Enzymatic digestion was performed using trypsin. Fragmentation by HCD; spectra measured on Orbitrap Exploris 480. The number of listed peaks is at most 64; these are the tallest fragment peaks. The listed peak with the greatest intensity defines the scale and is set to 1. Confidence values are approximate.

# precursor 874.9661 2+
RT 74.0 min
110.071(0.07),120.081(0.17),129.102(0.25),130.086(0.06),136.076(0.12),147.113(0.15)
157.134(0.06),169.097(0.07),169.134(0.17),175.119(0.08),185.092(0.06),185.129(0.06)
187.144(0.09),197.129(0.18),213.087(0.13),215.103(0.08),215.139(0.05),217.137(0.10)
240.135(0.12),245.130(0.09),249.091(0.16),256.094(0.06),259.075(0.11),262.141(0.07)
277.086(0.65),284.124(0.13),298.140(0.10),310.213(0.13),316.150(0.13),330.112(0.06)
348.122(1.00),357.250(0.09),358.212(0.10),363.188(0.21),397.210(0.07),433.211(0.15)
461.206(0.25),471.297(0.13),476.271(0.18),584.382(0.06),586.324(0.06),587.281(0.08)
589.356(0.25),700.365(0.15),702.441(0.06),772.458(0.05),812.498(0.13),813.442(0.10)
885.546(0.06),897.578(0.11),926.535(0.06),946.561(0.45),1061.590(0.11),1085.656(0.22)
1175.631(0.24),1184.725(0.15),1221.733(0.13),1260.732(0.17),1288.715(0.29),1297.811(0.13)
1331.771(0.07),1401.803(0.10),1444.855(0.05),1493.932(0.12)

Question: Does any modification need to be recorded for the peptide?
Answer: The answer is yes: oxidation on M1.

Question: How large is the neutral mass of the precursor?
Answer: By the relation M = (m/z − 1.00728) × 2, M is 1747.918 Da.

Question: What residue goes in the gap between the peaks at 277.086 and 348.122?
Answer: The match is alanine (A): gap 71.036, residue mass 71.037.

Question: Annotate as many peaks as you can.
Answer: [(147.113, "y1 +K"), (262.141, "y2 +D"), (363.188, "y3 +T"), (476.271, "y4 +I"), (589.356, "y5 +L"), (702.441, "y6 +I"), (946.561, "y8 +PF"), (1061.590, "y9 +D"), (1175.631, "y10 +N"), (1288.715, "y11 +L"), (1401.803, "y12 +I"), (277.086, "b2 +M(+15.99)E"), (348.122, "b3 +A"), (461.206, "b4 +I"), (129.102, "y1-H2O"), (130.086, "y1-NH3"), (213.087, "b2-CH4SO"), (259.075, "b2-H2O"), (284.124, "b3-CH4SO"), (330.112, "b3-H2O"), (397.210, "b4-CH4SO"), (249.091, "a2"), (433.211, "a4"), (157.134, "internal AI-CO"), (185.129, "internal AI"), (187.144, "internal IT-CO"), (197.129, "internal IT-H2O"), (215.139, "internal IT"), (245.130, "internal PF"), (358.212, "internal PFI"), (471.297, "internal PFIL"), (584.382, "internal PFILI"), (120.081, "Imm-F")]

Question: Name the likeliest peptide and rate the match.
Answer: M(+15.99)EAILNDPFILITDK
Est. probability: 90%
Probably mixed in: VDTIFGVSYVVLAPEHPLVTQLVK, charge 3, m/z 875.49; its peaks: b2 215.103, b3 316.150, y8 897.578, y11 1260.732, y12 1331.771, y13 1444.855